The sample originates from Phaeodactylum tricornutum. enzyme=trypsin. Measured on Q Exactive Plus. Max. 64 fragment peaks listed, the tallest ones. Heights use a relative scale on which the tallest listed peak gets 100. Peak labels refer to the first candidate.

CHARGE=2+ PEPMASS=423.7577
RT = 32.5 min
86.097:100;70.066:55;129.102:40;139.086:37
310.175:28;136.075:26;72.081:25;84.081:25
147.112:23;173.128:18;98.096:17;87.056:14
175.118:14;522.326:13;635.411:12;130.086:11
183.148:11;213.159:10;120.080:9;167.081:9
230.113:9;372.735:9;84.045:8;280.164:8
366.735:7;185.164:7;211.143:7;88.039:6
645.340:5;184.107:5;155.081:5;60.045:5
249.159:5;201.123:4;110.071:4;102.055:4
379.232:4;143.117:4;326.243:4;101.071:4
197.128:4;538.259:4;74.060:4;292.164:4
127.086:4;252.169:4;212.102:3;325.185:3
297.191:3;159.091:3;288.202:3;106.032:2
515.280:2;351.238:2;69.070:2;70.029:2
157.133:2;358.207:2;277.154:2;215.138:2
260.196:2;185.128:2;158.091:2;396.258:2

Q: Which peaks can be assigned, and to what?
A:
- y1+, 147.112
- y2+, 310.175
- y4+, 522.326
- y5+, 635.411
- y6++, 366.735
- b2+, 212.102
- b3+, 325.185
- y1-H2O+, 129.102
- y1-NH3+, 130.086
- y2-H2O+, 292.164
- a1+, 87.056
- a2+, 184.107
- a3+, 297.191
- internal-PL-CO, 183.148
- internal-LV-CO, 185.164
- internal-PL, 211.143
- internal-LV, 213.159
- internal-IY-CO, 249.159
- internal-IY, 277.154
- internal-LVI, 326.243
- immonium P, 70.066
- immonium V, 72.081
- immonium K-NH3, 84.081
- immonium L/I, 86.097
- immonium Y, 136.075

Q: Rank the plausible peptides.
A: [+57.0215]-GPLVIYK (0.90)

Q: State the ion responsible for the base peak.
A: m/z 86.097 is due to immonium L/I, that is, the immonium ion of leucine or isoleucine.

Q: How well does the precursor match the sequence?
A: With a calculated m/z of 423.7578, the error comes to -0.3 ppm.

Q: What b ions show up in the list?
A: b2 and b3.

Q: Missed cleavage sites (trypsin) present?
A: No missed sites.